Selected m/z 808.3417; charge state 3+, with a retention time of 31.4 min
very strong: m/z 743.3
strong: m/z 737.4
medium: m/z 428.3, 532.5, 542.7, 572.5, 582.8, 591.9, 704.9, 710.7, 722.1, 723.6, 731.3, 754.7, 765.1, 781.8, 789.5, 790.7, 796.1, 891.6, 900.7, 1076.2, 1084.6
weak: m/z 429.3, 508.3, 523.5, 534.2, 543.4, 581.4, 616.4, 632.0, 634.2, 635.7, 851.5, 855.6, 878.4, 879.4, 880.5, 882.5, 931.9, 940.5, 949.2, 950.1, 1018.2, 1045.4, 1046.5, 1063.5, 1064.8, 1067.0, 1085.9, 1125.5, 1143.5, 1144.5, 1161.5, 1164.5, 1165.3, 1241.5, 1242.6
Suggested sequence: [+229.1629]-AM[+15.9949]VSPFHS[+79.9663]PPS[+79.9663]TPSS[+79.9663]PGVR, probability 0.40 or [+229.1629]-AM[+15.9949]VSPFHS[+79.9663]PPST[+79.9663]PSS[+79.9663]PGVR, probability 0.20 or [+229.1629]-AM[+15.9949]VSPFHS[+79.9663]PPS[+79.9663]T[+79.9663]PSSPGVR, probability 0.15 or [+229.1629]-AM[+15.9949]VSPFHS[+79.9663]PPS[+79.9663]TPS[+79.9663]SPGVR, probability 0.10
Taxon: Homo sapiens
Peak annotations for the leading candidate: 428.3: y4; 429.3: y4 13C; 542.7: b8-H3PO4++; 582.8: b8-H2O++; 616.4: b4-H2O; 704.9: y12++; 723.6: b11-H3PO4++; 731.3: b5; 765.1: y13-NH3++; 1076.2: b18-H3PO4++; 1084.6: b8-H3PO4; 1143.5: y11-H3PO4; 1164.5: b8-H2O; 1165.3: b8-H2O 13C

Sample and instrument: This one is from Homo sapiens. The study asks which protein expression and phosphorylation changes follow microtubule depolymerization by vincristine in G1-phase primary acute lymphoblastic leukemia cells. Elutriated G1 cells were treated with vehicle or vincristine for 12 h, with or without palbociclib pretreatment to block death induction, in biological triplicate and measured by TMT-multiplexed phosphoproteomics and total proteomics. The sample: strain: ALL-5 primary acute lymphoblastic leukemia cells; material: cells (G1 phase, elutriated); health: acute lymphoblastic leukemia; medium: Iscove's Modified Dulbecco's Medium with supplements; extract: phosphopeptide enriched (TiO2 and Fe-NTA). Digestion enzyme: trypsin. Tandem mass spectra were obtained on Orbitrap Fusion Lumos. MS2 resolution: low (0.5 m/z tolerance).